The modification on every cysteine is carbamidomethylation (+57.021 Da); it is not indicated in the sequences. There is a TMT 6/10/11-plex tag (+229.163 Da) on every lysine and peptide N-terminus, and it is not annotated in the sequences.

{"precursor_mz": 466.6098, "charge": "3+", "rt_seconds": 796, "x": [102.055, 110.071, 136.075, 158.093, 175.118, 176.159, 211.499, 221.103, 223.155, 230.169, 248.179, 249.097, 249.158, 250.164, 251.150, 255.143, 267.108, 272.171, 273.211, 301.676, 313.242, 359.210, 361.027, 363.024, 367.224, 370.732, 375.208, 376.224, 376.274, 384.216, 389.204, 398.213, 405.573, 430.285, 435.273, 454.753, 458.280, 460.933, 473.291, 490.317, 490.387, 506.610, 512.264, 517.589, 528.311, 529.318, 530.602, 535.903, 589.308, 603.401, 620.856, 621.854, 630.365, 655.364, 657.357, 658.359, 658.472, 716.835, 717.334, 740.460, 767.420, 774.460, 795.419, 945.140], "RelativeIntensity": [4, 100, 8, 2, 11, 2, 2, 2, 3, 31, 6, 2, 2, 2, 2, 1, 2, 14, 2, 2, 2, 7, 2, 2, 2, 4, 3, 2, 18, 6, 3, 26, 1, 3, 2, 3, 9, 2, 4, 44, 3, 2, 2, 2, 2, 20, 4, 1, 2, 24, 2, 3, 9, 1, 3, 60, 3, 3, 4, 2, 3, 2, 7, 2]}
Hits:
#1 EVAEHLNK (confidence 0.99)
Mods: only the fixed ones
Chemical formula: C56[13C]8H106N14[15N]2O18
Mass error: -0.3 ppm
Share of listed intensity explained: 77%
Bonds covered: 7 of 7
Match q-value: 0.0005
Source protein: tRNA (uracil-O(2)-)-methyltransferase (TRMT44, A0A8V0YXQ6)
Position in protein: 552-559
Protein's organism: Gallus gallus
Ion assignments:
- immonium E, 102.055
- immonium H, 110.071
- internal-HL-CO, 223.155
- intact tag, 230.169
- internal-EH-H2O, 249.097
- internal-HL, 251.150
- internal-EH, 267.108
- b1, 359.210
- y4^2, 370.732
- y1, 376.274
- b5-H2O^2, 389.204
- b5^2, 398.213
- a2, 430.285
- b6^2, 454.753
- b2, 458.280
- p-NH3^3, 460.933
- y2-NH3, 473.291
- y2, 490.317
- b3, 529.318
- y3, 603.401
- a4, 630.365
- b4, 658.359
- y4, 740.460
- a5, 767.420
- b5, 795.419

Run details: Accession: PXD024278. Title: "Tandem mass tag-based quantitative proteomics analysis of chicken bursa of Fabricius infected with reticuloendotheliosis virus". The origin of the sample is Gallus gallus. The study examines how reticuloendotheliosis virus infection changes the proteome of the chicken bursa of Fabricius over time. Uninfected control chickens were compared with chickens 7, 14, 21 and 28 days after intraperitoneal infection, three chickens per group, using TMT labelling with all groups pooled in each multiplexed set. Experimental condition: strain: specific-pathogen-free chicken; material: bursa of Fabricius; fraction: 8. Digestion: trypsin. Instrument: Q Exactive Plus (fragmentation by HCD).